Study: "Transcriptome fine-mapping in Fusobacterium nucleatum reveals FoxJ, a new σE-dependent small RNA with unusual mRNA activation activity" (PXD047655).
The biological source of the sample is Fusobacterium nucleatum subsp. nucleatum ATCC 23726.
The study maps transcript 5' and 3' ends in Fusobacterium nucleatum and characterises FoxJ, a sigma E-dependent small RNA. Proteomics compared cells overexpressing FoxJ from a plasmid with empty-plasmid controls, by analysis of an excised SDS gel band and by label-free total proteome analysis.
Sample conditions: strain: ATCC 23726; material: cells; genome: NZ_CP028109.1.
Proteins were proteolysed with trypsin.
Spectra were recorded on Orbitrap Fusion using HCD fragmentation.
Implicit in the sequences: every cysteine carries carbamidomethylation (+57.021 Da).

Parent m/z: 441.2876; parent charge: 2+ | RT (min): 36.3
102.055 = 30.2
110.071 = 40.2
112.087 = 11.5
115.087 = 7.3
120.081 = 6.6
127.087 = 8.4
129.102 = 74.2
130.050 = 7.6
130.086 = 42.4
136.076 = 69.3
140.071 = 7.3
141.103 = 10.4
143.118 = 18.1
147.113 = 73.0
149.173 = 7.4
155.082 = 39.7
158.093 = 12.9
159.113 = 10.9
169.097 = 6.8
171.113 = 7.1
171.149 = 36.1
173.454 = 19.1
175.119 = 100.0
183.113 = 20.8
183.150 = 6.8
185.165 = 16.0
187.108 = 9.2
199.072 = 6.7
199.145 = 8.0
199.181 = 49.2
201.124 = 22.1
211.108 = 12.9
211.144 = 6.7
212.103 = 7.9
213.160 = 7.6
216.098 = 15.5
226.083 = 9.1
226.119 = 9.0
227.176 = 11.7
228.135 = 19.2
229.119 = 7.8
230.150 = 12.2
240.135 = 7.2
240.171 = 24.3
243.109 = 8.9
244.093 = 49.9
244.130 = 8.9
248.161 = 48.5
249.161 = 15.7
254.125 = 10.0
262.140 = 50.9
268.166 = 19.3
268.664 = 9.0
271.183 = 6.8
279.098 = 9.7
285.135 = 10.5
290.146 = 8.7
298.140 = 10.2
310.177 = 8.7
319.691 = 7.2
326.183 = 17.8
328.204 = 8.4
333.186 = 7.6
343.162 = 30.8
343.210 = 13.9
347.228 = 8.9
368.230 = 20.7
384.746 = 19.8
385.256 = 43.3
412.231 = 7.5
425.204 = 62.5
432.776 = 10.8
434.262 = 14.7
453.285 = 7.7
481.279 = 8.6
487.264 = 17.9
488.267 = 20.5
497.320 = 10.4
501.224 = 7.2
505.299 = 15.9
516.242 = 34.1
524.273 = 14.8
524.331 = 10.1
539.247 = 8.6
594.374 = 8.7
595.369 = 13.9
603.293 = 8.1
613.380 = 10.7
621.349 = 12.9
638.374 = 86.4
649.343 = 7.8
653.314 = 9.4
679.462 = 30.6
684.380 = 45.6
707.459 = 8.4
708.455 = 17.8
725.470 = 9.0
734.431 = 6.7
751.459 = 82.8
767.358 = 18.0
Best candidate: ILNRPIR, 98%
Mods: none | Formula: C39H72N14O9 | Theoretical neutral mass: 880.5607 Da | Error: -0.0 ppm | Matched intensity: 28% | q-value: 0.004 | Protein's organism: Fusobacterium nucleatum | Neutral mass: 880.561 Da | Order not fixed by the main ion series: none
What each peak is: 175.12 y1, 638.37 y5-NH3, 751.46 y6-NH3, 199.18 a2, 385.26 y3, 679.46 a6, 368.23 y3-NH3, 384.75 y6++, 249.16 b4++, 158.09 y1-NH3, 227.18 b2, 112.09 immonium R-NH3, 432.78 precursor-NH3++, 497.32 b4, 524.33 y4-NH3, 594.37 b5, 328.20 y5++, 707.46 b6, 319.69 y5-NH3++, 271.18 y4++
Apparently also in the isolation window: INEVYDK, charge 2, m/z 440.72; its peaks: 147.11 y1, 228.14 b2, 262.14 y2, 425.20 y3, 524.27 y4, 653.31 y5, 767.36 y6